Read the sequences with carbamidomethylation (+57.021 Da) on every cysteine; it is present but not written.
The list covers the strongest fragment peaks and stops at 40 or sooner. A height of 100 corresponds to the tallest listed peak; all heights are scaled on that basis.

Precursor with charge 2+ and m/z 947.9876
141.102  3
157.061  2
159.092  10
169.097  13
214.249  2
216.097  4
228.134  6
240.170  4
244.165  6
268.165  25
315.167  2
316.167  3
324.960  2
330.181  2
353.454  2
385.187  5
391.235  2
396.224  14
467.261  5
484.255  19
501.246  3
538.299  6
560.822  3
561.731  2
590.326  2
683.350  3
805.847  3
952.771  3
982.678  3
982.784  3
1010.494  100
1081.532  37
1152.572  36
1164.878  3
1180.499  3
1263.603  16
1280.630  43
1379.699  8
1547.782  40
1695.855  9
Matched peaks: y2 +PK (244.165), y3 +F (391.235), y9 (1010.494), y10 +A (1081.532), y11 +A (1152.572), y12 +Q (1280.630), y13 +V (1379.699), y15 +PA (1547.782), y12-NH3 (1263.603), b3-H2O (330.181), PA-CO internal (141.102), PA internal (169.097), VQ internal (228.134), PAV internal (268.165), FPA internal (316.167), PAVQ internal (396.224), PAVQA internal (467.261), PAVQAA internal (538.299)
Possible sequences: {"ISFPAVQAAPSFSNSFPK": "90%"}
PTMs: none | Molecular formula: C89H131N21O25 | Calculated mass: 1893.9625 Da | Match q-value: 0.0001 | From protein: Tryptophan--tRNA ligase, cytoplasmic (Wars1, P32921)

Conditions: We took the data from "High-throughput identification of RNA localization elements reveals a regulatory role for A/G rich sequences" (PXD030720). Taxon: Mus musculus. Recorded for this sample: material: RNA pull-down eluate from differentiated neuronal cell lysate; extract: desthiobiotinylated RNA affinity purification. The peptides come from proteins digested with trypsin. Instrument = Q Exactive HF. Multiply charged fragments may be listed at their singly charged m/z, since the data were charge-deconvoluted.